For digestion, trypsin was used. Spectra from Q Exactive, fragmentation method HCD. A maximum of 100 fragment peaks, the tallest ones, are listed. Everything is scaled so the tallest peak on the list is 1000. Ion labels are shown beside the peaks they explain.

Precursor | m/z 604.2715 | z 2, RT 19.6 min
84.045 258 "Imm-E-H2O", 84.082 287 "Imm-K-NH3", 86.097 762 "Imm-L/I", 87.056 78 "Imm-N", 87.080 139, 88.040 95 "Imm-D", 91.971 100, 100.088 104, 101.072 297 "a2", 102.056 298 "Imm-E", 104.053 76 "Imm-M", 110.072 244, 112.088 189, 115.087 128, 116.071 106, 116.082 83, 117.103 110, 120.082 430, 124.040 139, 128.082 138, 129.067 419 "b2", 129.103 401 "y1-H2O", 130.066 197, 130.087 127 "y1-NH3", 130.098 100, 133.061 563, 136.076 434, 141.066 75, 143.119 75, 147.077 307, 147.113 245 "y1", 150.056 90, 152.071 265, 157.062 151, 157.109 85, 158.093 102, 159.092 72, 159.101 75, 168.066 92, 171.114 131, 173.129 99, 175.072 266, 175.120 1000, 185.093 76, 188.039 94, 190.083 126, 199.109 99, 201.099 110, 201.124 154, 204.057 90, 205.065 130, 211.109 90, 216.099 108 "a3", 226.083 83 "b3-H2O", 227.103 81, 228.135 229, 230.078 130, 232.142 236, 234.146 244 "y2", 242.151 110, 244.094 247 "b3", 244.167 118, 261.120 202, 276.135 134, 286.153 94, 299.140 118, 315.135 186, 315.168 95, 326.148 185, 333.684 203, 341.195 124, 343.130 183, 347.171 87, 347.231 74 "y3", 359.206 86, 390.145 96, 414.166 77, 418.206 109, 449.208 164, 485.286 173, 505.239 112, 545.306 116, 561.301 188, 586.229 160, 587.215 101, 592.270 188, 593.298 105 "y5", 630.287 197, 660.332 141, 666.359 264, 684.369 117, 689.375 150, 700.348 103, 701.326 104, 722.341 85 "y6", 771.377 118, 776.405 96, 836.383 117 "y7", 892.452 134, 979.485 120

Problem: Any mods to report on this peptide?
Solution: No, none.

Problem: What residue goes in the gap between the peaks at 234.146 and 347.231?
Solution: It works out to 113.085, which fits leucine or isoleucine (L/I) (residue mass 113.084).

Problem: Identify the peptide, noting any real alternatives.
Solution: GADQNEMDISK
ID confidence: 99%

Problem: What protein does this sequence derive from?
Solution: Nucleosome-remodeling factor subunit BPTF (BPTF, Q12830), residues 1106 to 1116.